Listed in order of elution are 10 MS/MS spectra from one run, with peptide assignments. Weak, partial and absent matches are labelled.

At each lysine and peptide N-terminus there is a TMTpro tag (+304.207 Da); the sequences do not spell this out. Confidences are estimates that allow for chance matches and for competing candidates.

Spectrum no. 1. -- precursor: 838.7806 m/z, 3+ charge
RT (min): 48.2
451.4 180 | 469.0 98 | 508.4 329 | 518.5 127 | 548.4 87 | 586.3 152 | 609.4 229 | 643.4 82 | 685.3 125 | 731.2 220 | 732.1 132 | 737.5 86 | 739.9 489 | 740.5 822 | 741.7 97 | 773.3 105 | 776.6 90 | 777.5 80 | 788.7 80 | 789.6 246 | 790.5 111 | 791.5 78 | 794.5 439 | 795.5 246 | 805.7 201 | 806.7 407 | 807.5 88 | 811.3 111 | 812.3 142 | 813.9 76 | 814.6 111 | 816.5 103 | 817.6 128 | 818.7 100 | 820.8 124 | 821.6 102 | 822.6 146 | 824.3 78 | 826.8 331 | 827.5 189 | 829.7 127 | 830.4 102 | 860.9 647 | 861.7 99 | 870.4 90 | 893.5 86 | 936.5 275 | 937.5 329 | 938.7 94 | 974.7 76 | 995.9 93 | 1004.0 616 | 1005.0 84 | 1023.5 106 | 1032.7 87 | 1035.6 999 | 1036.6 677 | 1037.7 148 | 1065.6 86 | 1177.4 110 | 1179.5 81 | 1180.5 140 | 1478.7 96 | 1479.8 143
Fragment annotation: 1035.6 = b8; 740.5 = y11++; 1036.6 = b8 isotope; 860.9 = b14++; 1004.0 = b17++; 794.5 = y5; 508.4 = y2; 936.5 = b7; 795.5 = y5 isotope; 609.4 = y3; 451.4 = y1; 1479.8 = y11; 1023.5 = b18-H2O++; 1032.7 = b18++; 737.5 = y4; 893.5 = y6; 643.4 = b4-H2O
Best match: AAVDAGFVPN[Deamidated]DMQVGQTGK [uncertain]; or AAVDAGFVPNDMQ[Deamidated]VGQTGK [outside chance]
Localization is not certain.

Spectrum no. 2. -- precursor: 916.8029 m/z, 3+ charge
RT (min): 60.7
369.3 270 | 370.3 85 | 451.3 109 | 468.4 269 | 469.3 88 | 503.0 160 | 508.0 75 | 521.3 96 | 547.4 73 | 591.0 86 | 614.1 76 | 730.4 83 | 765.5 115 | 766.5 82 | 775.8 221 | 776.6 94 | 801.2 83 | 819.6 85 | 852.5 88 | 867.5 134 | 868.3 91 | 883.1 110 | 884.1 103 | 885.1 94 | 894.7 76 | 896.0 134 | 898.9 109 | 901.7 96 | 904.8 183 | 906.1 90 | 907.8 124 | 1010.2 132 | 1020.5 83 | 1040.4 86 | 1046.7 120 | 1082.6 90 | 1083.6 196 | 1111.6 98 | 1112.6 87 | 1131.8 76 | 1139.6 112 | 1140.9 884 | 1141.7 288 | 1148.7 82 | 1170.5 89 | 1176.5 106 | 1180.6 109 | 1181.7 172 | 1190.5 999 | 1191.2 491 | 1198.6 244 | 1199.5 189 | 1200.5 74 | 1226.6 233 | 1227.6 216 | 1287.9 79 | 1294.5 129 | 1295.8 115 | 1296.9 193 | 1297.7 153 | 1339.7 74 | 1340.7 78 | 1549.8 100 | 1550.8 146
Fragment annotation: 1190.5 = b20++; 1140.9 = b19++; 369.3 = y3; 468.4 = y4; 1198.6 = b9; 1226.6 = y11; 775.8 = y14++; 1227.6 = y11 isotope; 1199.5 = b9 isotope; 867.5 = y7; 765.5 = b4; 1295.8 = b10; 1139.6 = y10; 451.3 = y4-NH3; 1180.6 = b9-H2O; 1549.8 = y14; 1111.6 = b8; 521.3 = b2; 1082.6 = y9; 469.3 = y4 isotope; 852.5 = b5; 1112.6 = b8 isotope; 1040.4 = b7; 370.3 = y3 isotope; 730.4 = y6; 1131.8 = b19-H2O++; 614.1 = y11++; 1339.7 = y12
Best match: ESPFSTSASPLLSGSQHFDVPPR isolated at M+1 [outside chance]; or ESPFSTSASPLLSGSQ[Deamidated]HFDVPPR [outside chance]
Either deamidation, or the instrument picked a heavier isotope.

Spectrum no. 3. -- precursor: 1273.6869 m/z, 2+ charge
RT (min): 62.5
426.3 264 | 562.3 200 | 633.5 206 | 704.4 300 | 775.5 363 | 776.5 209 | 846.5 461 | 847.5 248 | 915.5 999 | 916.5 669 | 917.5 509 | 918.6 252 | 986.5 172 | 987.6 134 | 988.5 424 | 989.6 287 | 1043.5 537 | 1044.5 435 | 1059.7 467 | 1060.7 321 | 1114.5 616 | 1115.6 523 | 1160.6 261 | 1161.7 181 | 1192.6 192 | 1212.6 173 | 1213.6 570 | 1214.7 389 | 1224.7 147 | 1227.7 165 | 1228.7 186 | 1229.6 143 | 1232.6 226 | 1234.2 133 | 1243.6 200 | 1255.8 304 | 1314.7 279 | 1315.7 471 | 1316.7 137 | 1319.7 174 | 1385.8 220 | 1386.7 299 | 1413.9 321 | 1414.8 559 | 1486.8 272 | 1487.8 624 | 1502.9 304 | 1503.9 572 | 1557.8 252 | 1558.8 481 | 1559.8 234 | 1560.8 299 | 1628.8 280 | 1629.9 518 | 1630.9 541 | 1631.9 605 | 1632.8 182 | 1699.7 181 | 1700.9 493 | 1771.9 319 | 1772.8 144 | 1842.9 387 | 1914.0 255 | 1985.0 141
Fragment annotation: 1487.8 = y15; 1115.6 = y11; 1629.9 = y17; 1700.9 = y18; 1558.8 = y16; 1315.7 = y13; 1059.7 = b10; 846.5 = b7; 988.5 = b9; 1842.9 = y20; 775.5 = b6; 1060.7 = b10 isotope; 1771.9 = y19; 1502.9 = b15; 704.4 = b5; 1386.7 = y14; 989.6 = b9 isotope; 426.3 = y4; 1160.6 = b11; 1914.0 = y21; 847.5 = b7 isotope; 776.5 = b6 isotope; 633.5 = b4; 562.3 = b3; 1228.7 = y12; 1161.7 = b11 isotope; 1772.8 = y19 isotope; 1229.6 = y12 isotope; 1985.0 = y22; 1316.7 = y13 isotope
Best match: GTVAAAAAAATASIAGAPTQ[Deamidated]YPPGR [favoured]; or GTVAAAAAAATASIAGAPTQYPPGR isolated at M+1 [outside chance]
Either deamidation, or the instrument picked a heavier isotope.

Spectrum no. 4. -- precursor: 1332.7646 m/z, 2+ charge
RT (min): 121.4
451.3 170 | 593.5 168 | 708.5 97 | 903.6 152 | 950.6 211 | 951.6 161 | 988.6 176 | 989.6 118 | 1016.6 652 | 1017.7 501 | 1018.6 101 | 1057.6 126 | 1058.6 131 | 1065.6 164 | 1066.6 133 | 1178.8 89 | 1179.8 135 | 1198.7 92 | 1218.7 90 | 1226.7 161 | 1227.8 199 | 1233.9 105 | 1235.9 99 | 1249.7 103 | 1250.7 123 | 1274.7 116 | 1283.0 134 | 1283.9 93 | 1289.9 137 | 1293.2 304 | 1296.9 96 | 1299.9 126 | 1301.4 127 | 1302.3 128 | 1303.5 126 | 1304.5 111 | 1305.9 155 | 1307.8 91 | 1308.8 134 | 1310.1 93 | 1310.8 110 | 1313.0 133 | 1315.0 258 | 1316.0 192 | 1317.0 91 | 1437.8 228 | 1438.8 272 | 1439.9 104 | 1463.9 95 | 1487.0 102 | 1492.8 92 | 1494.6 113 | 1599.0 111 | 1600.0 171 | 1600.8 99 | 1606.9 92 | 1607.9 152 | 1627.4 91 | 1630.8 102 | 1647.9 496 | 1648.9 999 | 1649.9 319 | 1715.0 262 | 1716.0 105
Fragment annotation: 1016.6 = b7; 1017.7 = b7 isotope; 1647.9 = y13; 1437.8 = y11; 950.6 = y6; 988.6 = a7; 451.3 = y1; 593.5 = y3; 1065.6 = y7; 951.6 = y6 isotope; 1226.7 = b9; 903.6 = b6; 1066.6 = y7 isotope; 1599.0 = b13; 1310.8 = b10-NH3; 1249.7 = y9; 708.5 = y4; 1198.7 = a9; 1178.8 = y8
Best match: ILNNSGLPITSAIDLEDAAK isolated at M+1 [favoured]; or ILN[Deamidated]NSGLPITSAIDLEDAAK [outside chance]; or ILNN[Deamidated]SGLPITSAIDLEDAAK [outside chance]
Either deamidation, or the instrument picked a heavier isotope.

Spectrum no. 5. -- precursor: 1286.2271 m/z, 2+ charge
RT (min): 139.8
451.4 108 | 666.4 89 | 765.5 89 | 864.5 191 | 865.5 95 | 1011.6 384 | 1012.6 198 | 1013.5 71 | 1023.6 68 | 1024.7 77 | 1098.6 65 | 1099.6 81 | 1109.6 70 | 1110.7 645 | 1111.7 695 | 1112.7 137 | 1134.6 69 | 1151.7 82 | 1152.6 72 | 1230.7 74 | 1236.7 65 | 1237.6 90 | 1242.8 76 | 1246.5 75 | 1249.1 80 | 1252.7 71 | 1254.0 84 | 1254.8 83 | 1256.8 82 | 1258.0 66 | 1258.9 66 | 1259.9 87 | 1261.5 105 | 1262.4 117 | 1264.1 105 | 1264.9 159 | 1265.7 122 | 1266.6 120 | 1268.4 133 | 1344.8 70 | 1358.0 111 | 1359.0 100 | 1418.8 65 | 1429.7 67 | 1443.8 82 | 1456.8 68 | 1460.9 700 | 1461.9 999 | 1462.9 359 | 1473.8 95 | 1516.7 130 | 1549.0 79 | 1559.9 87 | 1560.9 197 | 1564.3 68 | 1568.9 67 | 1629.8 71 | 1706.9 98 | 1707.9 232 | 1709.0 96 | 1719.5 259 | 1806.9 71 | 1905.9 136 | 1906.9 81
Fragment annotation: 1460.9 = y11; 1110.7 = b7; 1011.6 = b6; 1012.6 = b6 isotope; 864.5 = b5; 1264.9 = y9; 451.4 = y1; 1706.9 = y13; 865.5 = b5 isotope; 765.5 = b4; 1559.9 = y12; 1443.8 = y11-NH3; 1151.7 = y8; 1152.6 = y8 isotope; 1806.9 = b14; 1134.6 = y8-NH3; 1023.6 = y7
Best match: ETETVFVPVIQAGMEALK isolated at M+1 [probable]

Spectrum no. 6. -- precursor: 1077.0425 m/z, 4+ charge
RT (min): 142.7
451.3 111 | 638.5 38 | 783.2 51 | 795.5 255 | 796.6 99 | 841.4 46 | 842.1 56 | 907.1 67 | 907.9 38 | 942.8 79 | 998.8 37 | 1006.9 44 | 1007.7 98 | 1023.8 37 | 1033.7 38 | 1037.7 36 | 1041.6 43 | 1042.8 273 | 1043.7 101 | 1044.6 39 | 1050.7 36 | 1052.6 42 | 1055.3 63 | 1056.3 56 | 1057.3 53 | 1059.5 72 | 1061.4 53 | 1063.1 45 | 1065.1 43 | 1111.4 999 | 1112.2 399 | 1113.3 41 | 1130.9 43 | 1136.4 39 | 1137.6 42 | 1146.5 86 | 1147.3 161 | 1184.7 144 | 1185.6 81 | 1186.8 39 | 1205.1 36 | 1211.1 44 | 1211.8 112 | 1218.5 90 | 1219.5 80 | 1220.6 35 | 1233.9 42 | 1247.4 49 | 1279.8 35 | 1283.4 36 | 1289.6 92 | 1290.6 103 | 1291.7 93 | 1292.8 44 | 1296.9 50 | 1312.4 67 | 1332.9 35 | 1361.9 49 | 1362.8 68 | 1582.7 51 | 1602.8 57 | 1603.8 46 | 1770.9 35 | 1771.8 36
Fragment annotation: 1111.4 = y18++; 1042.8 = b16++; 795.5 = b4; 1184.7 = y8 or b7; 451.3 = y1; 796.6 = b4 isotope; 1146.5 = y19++; 1312.4 = y22++; 1582.7 = b11; 1361.9 = y23++; 1211.1 = y20++; 1037.7 = b6-H2O; 1332.9 = b22++
Best match: NYNVPYEPDSVVMAEAPPGVETDLIDVGFTDDVK isolated at M+1 [probable]

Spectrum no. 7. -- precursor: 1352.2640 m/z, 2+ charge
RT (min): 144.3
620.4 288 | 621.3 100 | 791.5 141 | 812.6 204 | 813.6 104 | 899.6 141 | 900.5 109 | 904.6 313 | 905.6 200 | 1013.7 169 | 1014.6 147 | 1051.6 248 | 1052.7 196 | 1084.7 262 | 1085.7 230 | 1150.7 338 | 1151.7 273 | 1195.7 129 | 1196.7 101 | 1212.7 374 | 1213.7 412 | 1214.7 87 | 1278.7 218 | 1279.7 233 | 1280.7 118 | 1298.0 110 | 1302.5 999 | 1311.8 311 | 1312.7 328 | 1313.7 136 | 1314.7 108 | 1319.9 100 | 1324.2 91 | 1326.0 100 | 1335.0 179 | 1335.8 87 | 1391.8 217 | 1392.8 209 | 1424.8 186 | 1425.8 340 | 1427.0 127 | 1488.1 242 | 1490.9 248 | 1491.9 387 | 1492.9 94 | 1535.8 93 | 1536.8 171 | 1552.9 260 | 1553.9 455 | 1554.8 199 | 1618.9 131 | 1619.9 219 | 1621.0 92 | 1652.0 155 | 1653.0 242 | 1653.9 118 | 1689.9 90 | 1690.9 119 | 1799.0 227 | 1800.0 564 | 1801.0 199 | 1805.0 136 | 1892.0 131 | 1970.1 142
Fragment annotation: 1800.0 = y17; 1553.9 = y15; 1213.7 = y12; 1425.8 = y14; 1150.7 = b8; 1312.7 = y13; 904.6 = b6; 620.4 = b3; 1151.7 = b8 isotope; 1051.6 = b7; 1490.9 = b11; 1653.0 = y16; 1085.7 = y11; 1278.7 = b9; 1391.8 = b10; 1392.8 = b10 isotope; 812.6 = y8; 905.6 = b6 isotope; 1554.8 = y15 isotope; 1801.0 = y17 isotope; 1052.7 = b7 isotope; 1536.8 = y15-NH3; 1014.6 = y10; 1970.1 = y19; 899.6 = y9; 791.5 = b5; 1313.7 = y13 isotope; 1805.0 = b14; 1618.9 = b12; 1892.0 = b15; 1195.7 = y12-H2O; 1427.0 = y14 isotope; 1653.9 = y16 isotope; 813.6 = y8 isotope; 1196.7 = y12-H2O isotope; 621.3 = b3 isotope; 1689.9 = b13; 1214.7 = y12 isotope
Best match: SIDNGIFVQLVQAN[Deamidated]SPASLVGLR [favoured]; or SIDNGIFVQLVQ[Deamidated]ANSPASLVGLR [outside chance]

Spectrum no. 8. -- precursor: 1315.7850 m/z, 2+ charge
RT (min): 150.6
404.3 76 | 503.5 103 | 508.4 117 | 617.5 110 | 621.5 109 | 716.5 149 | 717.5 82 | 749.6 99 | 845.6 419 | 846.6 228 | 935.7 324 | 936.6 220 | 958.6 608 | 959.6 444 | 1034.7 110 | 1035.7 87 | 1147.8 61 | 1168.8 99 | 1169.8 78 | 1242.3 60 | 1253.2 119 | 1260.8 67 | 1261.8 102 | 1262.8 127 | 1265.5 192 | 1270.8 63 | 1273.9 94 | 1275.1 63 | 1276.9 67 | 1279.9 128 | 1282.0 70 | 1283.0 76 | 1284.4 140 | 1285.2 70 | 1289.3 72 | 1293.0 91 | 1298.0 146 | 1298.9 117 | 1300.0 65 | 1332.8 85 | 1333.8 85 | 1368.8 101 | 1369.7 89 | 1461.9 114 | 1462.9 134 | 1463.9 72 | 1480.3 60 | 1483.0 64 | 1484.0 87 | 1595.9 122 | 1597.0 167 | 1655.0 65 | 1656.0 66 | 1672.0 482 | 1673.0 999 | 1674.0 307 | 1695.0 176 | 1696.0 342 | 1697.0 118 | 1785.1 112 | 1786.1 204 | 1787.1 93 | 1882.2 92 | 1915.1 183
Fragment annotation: 1673.0 = y12; 958.6 = b6; 959.6 = b6 isotope; 845.6 = b5; 1696.0 = b13; 935.7 = y5; 1674.0 = y12 isotope; 846.6 = b5 isotope; 936.6 = y5 isotope; 1786.1 = y13; 1915.1 = y14; 1597.0 = b12; 716.5 = b4; 1298.0 = b9; 1462.9 = y10; 1279.9 = b9-H2O; 1262.8 = y8; 1697.0 = b13 isotope; 508.4 = y2; 1298.9 = b9 isotope; 1034.7 = y6; 617.5 = b3; 621.5 = y3; 503.5 = b2; 1368.8 = b10; 749.6 = y4; 1168.8 = b8; 1787.1 = y13 isotope; 1882.2 = b14; 1369.7 = b10 isotope; 1035.7 = y6 isotope; 1484.0 = b11; 1333.8 = y9; 717.5 = b4 isotope; 1169.8 = b8 isotope; 404.3 = b1; 1463.9 = y10 isotope; 1655.0 = y12-H2O; 1147.8 = y7
Best match: VVNVELPIEAN[Deamidated]LVWQLGK [uncertain]; or VVNVELPIEANLVWQLGK isolated at M+1 [outside chance]
Either deamidation, or the instrument picked a heavier isotope.

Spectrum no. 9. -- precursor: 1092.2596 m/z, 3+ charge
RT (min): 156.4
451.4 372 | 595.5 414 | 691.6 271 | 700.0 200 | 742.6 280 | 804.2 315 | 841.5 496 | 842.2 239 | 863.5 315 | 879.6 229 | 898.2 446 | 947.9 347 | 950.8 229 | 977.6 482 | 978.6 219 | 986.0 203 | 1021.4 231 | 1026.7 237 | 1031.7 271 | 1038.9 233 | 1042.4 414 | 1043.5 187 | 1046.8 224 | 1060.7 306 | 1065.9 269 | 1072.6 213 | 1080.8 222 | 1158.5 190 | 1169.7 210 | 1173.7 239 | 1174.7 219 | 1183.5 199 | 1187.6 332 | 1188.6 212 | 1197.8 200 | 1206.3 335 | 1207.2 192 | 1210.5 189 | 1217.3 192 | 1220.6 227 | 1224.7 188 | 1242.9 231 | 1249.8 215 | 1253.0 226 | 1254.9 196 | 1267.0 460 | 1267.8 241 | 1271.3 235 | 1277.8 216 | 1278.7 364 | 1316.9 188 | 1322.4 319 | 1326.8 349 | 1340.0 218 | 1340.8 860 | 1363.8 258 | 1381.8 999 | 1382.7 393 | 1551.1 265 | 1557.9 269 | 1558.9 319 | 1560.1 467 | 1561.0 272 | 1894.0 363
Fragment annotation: 977.6 = b6; 1267.0 = b20++; 595.5 = y5; 1042.4 = b17-H2O++; 1206.3 = y21++; 1187.6 = b8; 1558.9 = y13; 863.5 = b5; 742.6 = y6; 1173.7 = y9; 1026.7 = y8; 879.6 = y7; 1174.7 = y9 isotope; 978.6 = b6 isotope; 1188.6 = b8 isotope; 1169.7 = b8-H2O; 1254.9 = y22-H2O++
Best match: SENLDNPIQTVSLGQSLFFHFPPLLR isolated at M+1 [favoured]

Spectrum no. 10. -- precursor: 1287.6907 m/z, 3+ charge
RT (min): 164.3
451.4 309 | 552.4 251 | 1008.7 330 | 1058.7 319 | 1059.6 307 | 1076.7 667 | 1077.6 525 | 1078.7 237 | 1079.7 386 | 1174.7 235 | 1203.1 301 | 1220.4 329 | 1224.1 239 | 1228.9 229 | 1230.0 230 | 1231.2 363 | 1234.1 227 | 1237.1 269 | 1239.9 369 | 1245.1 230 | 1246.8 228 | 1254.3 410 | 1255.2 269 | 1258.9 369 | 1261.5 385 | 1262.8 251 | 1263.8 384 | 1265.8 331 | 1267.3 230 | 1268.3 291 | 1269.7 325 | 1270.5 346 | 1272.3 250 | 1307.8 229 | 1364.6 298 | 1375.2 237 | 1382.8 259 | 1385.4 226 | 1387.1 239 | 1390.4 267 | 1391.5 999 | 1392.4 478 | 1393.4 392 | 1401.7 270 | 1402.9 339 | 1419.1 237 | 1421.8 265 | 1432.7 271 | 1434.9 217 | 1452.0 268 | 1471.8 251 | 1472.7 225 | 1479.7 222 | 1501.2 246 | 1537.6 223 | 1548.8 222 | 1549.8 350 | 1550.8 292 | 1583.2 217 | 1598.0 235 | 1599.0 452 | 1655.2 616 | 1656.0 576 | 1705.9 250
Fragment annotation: 1391.5 = b22++; 1076.7 = b7; 1655.2 = b27++; 1079.7 = y7; 1549.8 = y11; 1008.7 = y6; 1220.4 = b19++; 1269.7 = b9-NH3; 451.4 = y1; 1550.8 = y11 isotope; 1268.3 = b20-H2O++; 552.4 = y2; 1174.7 = y8-H2O; 1307.8 = y9; 1548.8 = b11
Best match: DNQLTSLPLDFGTWTSMVELN[Deamidated]LATNQLTK isolated at M+1 [probable]

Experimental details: Derived from Homo sapiens. Trypsin digestion with RapiGest, TMTpro 16plex labelling, C18 SPE, Accucore150 column 180 min gradient, Orbitrap Fusion Lumos, MS3 TMT with real-time search. Experimental condition: strain: HEK293T; material: cultured cells; extract: AHA-labelled newly synthesized proteins, streptavidin enrichment. The proteins underwent trypsin digestion. Spectra were acquired by CID fragmentation; the instrument was Orbitrap Fusion Lumos. Fragment masses are of low resolution, good to about 0.5 m/z.